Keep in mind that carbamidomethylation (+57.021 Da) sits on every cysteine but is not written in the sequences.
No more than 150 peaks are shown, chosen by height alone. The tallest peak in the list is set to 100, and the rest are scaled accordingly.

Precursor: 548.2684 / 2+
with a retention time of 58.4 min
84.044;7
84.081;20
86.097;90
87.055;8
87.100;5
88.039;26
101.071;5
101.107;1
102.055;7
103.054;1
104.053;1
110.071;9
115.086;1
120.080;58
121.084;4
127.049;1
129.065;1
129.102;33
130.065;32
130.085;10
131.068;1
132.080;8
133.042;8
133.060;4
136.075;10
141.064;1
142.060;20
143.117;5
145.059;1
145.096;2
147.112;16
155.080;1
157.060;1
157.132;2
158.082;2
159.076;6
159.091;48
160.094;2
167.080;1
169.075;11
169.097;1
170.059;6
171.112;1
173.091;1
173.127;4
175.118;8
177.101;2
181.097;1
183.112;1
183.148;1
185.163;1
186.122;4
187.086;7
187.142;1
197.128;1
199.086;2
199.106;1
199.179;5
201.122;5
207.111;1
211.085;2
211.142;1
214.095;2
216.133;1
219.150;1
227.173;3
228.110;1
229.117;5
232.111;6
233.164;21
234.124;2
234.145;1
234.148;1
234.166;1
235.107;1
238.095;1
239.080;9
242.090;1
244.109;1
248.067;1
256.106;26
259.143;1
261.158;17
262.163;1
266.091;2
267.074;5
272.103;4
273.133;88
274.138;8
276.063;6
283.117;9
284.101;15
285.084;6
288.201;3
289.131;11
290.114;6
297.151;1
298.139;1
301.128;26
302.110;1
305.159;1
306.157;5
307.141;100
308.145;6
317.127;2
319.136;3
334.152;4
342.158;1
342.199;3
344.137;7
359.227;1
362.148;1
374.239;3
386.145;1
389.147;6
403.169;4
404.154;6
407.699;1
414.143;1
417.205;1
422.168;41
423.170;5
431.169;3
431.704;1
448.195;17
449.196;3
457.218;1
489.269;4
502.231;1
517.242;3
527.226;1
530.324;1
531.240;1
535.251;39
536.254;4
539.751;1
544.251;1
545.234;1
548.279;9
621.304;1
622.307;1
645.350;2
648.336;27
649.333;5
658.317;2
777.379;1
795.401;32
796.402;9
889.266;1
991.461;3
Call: NWFIIDCK
Est. probability: 99%
Close rivals: none in contention
Elemental formula: C51H74N12O13S
Theoretical neutral mass: 1094.5219 Da
Error: +0.3 ppm
Intensity explained: 73%
Cleavages seen: 6 of 7
Source protein: Large ribosomal subunit protein uL13c (rpl13, A0A6B9XR19)
Location: 18-25
Taxon: Phaeodactylum tricornutum
Neutral mass: 1094.522 Da
Labelled peaks: [(84.081, "immonium K-17"), (86.097, "immonium L/I"), (87.055, "a_1"), (87.100, "immonium L/I M+1"), (88.039, "immonium D"), (101.107, "immonium K"), (120.080, "immonium F"), (121.084, "immonium F M+1"), (129.102, "y_1-18"), (130.085, "y_1-17"), (133.042, "immonium C(cam)"), (147.112, "y_1"), (159.091, "immonium W"), (160.094, "immonium W M+1"), (199.179, "int II-28"), (201.122, "int ID-28"), (227.173, "int II"), (229.117, "int ID"), (233.164, "int FI-28"), (248.067, "int DC-28"), (261.158, "int FI"), (262.163, "int FI M+1"), (273.133, "a_2"), (274.138, "a_2 M+1"), (276.063, "int DC"), (283.117, "b_2-18"), (284.101, "b_2-17"), (289.131, "y_2-18"), (290.114, "y_2-17"), (301.128, "b_2"), (306.157, "int WF-28"), (307.141, "y_2"), (308.145, "y_2 M+1"), (334.152, "int WF"), (342.199, "int IID"), (374.239, "int FII"), (389.147, "int IDC"), (404.154, "y_3-18"), (422.168, "y_3"), (423.170, "y_3 M+1"), (431.169, "b_3-17"), (448.195, "b_3"), (449.196, "b_3 M+1"), (489.269, "int FIID"), (502.231, "int IIDC"), (517.242, "y_4-18"), (535.251, "y_4"), (536.254, "y_4 M+1"), (539.751, "prec-17(2+)"), (544.251, "b_4-17"), (648.336, "y_5"), (649.333, "y_5 M+1"), (795.401, "y_6"), (796.402, "y_6 M+1")]

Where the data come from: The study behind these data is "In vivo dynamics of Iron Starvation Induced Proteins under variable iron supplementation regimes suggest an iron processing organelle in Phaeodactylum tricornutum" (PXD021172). The sample originates from Phaeodactylum tricornutum. Conditions of this sample: material: cells. The peptides result from digestion with trypsin. Which instrument? Q Exactive Plus.